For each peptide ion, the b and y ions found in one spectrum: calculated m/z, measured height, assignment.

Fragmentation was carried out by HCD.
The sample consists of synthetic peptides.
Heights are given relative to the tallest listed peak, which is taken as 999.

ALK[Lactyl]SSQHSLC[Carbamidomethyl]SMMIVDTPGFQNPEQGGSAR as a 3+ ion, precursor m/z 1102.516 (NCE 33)
175.119 (810) [y(1)]
672.818 (428) [y(13)^2]
801.385 (371) [y(8)]
824.426 (166) [b(7)]
915.428 (214) [y(9)]
1344.629 (999) [y(13)]
1374.120 (246) [y(25)^2]
1402.645 (246) [b(12)]

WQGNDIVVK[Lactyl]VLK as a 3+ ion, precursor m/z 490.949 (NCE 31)
130.602 (4) [y(2)^2]
147.113 (380) [y(1)]
260.197 (271) [y(2)]
315.145 (433) [b(2)]
329.729 (136) [y(5)^2]
359.265 (304) [y(3)]
372.167 (166) [b(3)]
379.263 (41) [y(6)^2]
486.210 (37) [b(4)]
556.790 (21) [b(9)^2]
559.381 (595) [y(4)]
601.237 (907) [b(5)]
606.325 (4) [b(10)^2]
658.450 (997) [y(5)]
714.321 (195) [b(6)]
757.518 (999) [y(6)]
813.389 (20) [b(7)]
870.602 (6) [y(7)]
912.457 (68) [b(8)]
985.629 (9) [y(8)]

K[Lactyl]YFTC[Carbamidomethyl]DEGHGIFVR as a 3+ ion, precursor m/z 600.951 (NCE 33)
175.119 (445) [y(1)]
274.187 (110) [y(2)]
364.187 (291) [b(2)]
364.714 (217) [y(6)^2]
393.224 (71) [y(7)^2]
421.256 (408) [y(3)]
457.746 (150) [y(8)^2]
511.255 (205) [b(3)]
515.259 (131) [y(9)^2]
534.340 (152) [y(4)]
591.361 (999) [y(5)]
728.420 (358) [y(6)]
785.442 (610) [y(7)]
914.484 (431) [y(8)]
1029.511 (533) [y(9)]

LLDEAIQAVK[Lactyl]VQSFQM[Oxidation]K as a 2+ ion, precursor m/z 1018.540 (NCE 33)
147.113 (259) [y(1)]
227.175 (391) [b(2)]
294.148 (333) [y(2)]
342.202 (697) [b(3)]
422.207 (299) [y(3)]
471.245 (335) [b(4)]
542.279 (999) [y(8)^2]
542.282 (999) [b(5)]
569.275 (286) [y(4)]
655.366 (220) [b(6)]
656.307 (950) [y(5)]
784.366 (661) [y(6)]
854.462 (253) [b(8)]
883.434 (659) [y(7)]
1083.550 (680) [y(8)]
1182.619 (586) [y(9)]
1253.656 (769) [y(10)]
1381.714 (385) [y(11)]
1467.805 (136) [b(13)]